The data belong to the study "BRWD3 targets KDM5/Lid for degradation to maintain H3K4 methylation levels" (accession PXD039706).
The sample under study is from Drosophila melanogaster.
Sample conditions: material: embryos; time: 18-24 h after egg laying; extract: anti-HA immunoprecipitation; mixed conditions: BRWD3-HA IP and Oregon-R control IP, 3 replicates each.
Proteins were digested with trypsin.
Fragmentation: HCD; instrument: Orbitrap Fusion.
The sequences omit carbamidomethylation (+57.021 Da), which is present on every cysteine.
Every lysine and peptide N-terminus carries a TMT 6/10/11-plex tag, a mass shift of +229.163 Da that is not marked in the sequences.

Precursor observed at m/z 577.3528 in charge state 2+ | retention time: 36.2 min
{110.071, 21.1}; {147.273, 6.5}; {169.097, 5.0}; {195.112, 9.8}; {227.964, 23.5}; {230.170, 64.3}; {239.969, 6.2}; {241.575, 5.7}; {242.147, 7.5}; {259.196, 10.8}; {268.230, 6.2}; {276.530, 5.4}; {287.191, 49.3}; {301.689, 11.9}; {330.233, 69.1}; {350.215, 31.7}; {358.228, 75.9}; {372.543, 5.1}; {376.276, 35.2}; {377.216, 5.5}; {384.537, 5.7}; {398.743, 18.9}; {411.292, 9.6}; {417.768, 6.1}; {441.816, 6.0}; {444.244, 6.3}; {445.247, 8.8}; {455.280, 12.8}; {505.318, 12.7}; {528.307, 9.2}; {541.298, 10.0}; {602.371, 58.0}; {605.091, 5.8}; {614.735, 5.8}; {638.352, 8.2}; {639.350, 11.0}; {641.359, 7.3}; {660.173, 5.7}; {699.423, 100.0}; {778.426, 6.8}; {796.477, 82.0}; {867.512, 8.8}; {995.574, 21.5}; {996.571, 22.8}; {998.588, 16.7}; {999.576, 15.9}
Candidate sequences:
  GAPPPEK, 0.99
PTMs: only the fixed ones
Chemical formula: C47[13C]8H90N10[15N]2O14
Precursor error: +0.2 ppm
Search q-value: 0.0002
Source protein: Staphylococcal nuclease domain-containing protein 1 (Tudor-SN, Q9W0S7)
Location: 45-51
Species: Drosophila melanogaster
Labelled peaks:
  376.276 y1
  505.318 y2
  602.371 y3
  699.423 y4
  350.215 y4++
  796.477 y5
  398.743 y5++
  867.512 y6
  287.191 b1
  358.228 b2
  455.280 b3
  778.426 b6
  259.196 a1
  330.233 a2
  169.097 int. AP
  195.112 int. PP
  230.170 whole tag